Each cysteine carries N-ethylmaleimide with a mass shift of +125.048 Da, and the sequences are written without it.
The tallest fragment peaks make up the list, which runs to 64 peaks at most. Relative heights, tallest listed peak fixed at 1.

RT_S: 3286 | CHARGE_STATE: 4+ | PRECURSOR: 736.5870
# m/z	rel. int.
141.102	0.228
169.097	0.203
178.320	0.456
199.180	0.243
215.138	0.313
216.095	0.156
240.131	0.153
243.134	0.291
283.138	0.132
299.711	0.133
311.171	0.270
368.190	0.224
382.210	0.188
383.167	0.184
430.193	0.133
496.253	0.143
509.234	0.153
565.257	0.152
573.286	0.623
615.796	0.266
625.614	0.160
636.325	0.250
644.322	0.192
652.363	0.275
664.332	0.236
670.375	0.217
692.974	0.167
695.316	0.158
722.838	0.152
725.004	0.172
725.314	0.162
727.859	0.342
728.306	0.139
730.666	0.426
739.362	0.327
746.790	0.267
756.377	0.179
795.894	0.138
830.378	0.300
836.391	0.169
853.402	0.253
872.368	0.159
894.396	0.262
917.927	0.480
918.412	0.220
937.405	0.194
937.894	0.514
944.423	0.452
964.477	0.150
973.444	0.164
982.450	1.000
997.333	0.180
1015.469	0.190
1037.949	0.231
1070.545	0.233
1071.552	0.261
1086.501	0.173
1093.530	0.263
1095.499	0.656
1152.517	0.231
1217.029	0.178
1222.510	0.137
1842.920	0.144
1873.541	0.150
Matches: none found
Measured neutral mass: 2942.319 Da

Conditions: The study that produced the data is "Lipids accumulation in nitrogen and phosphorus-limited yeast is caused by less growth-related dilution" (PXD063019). The study covers Yarrowia lipolytica and Rhodotorula toruloides. Experimental condition: strain: IFO0880; material: cells; method: label-free data-dependent acquisition, Orbitrap Fusion Lumos. Digestion: trypsin. Peptides were fragmented with HCD.